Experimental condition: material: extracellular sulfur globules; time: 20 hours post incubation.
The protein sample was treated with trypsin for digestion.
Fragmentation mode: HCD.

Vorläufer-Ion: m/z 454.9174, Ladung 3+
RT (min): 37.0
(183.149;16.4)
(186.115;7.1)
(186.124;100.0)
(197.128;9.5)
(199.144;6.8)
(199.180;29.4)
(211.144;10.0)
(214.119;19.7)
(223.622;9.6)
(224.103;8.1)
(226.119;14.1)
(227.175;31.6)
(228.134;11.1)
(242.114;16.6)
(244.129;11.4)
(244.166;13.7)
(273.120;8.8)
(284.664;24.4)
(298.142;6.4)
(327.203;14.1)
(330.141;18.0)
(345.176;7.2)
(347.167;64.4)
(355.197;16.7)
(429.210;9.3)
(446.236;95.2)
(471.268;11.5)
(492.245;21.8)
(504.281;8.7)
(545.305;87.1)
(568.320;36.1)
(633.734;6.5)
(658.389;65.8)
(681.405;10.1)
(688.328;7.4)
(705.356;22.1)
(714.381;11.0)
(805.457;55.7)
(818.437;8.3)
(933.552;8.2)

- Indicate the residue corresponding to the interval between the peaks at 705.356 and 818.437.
  The observed gap, 113.081, agrees with the residue mass of leucine or isoleucine (L/I), 113.084.

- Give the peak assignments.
  y3 +GDR 347.167
y4 +V 446.236
y4++ 223.622
y5 +V 545.305
y6 +I 658.389
y7 +F 805.457
y8 +K 933.552
b2 +NV 214.119
b6 705.356
b7 +I 818.437
y2-NH3 273.120
y3-NH3 330.141
y4-NH3 429.210
b3-NH3 298.142
b6-NH3 688.328
a2 186.124
internal VV 199.144
internal DK 244.129
internal TDK 345.176
internal TDKF 492.245
internal DKFI 504.281

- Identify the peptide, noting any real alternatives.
  NVTDKFIVVGDR (very strong, 99%)

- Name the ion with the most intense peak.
  m/z 186.124 is a2: the first 2 residues (NV), charge 1+, minus CO.

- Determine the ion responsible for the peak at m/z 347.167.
  m/z 347.167 represents y3, namely the last 3 residues (GDR), charge 1+.

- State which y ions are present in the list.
  y3, y4, y5, y6, y7 and y8.

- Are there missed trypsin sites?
  1; cleavage was missed after K5.